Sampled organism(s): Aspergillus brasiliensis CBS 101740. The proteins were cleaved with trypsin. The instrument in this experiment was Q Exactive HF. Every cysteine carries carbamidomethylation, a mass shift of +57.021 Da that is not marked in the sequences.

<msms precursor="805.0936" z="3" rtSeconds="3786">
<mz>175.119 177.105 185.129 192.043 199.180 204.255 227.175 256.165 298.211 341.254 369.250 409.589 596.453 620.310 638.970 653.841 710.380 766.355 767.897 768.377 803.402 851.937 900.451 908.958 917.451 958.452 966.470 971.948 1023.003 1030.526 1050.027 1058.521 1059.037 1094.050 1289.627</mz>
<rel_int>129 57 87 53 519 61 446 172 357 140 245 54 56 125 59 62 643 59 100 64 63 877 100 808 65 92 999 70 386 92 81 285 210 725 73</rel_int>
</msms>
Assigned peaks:
175.12: y1
185.13: internal IA
199.18: a2
227.18: b2
256.17: internal IAA
298.21: b3
341.25: a4
369.25: b4
620.31: y5
653.84: y11^2
710.38: y12^2
767.90: y13^2
803.40: y14^2
851.94: y15^2
900.45: y16-NH3^2
908.96: y16^2
917.45: y8-NH3
966.47: y17^2
1023.00: y18^2
1030.53: y9-NH3
1050.03: y19-NH3^2
1058.52: y19^2
1094.05: y20^2
1289.63: y11-NH3
Candidate: IIAAIDNPADICVISARPYGQR (prob. 0.99)
Modifications: only the fixed ones
Monoisotopic mass: 2412.2584 Da
Precursor error: +0.3 ppm
Cleavages seen: 12 of 21
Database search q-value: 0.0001
Protein's organism: Aspergillus brasiliensis
Measured neutral mass: 2412.259 Da
Order taken from the database: C12-R17, P18-Q21